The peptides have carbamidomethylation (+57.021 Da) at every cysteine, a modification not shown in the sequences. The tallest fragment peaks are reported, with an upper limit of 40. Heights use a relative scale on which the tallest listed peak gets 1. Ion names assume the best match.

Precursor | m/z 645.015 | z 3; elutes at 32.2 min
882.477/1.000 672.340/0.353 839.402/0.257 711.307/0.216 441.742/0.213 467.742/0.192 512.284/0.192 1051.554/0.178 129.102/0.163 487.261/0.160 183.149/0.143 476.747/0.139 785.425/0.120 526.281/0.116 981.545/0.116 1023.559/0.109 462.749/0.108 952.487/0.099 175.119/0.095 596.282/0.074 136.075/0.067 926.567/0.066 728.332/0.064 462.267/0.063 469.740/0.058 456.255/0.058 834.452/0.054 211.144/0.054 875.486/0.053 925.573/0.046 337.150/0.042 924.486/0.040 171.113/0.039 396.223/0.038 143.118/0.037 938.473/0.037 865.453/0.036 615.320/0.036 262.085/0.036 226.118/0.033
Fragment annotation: 136.075: Imm-Y, 143.118: int. IG-28, 171.113: int. IG, 175.119: y1, 183.149: int. PI-28, 211.144: int. PI, 226.118: int. QP, 396.223: int. PIGQ, 441.742: y8(2+), 467.742: b7-18(2+), 476.747: b7(2+), 487.261: y4, 526.281: b8(2+), 596.282: b4, 615.320: y5, 672.340: y6, 711.307: b5, 785.425: y7, 839.402: b6, 865.453: y8-17, 882.477: y8, 924.486: a7, 952.487: b7, 981.545: y9, 1023.559: a8, 1051.554: b8
Top candidate: RFYEDKIVPIGQPSQR
Certainty: 99%
Mods: none
Molecular formula: C87H137N25O25
Calculated mass: 1932.0217 Da
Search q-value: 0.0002
Protein match: Tensin-1 (TNS1, Q9HBL0)
Position in protein: 273-288

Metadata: Organism: Homo sapiens. Experimental condition: material: right atrium biopsy; clinical group: mitral valve regurgitation; fraction: 11. Protease used: trypsin. Instrument: Q Exactive, HCD.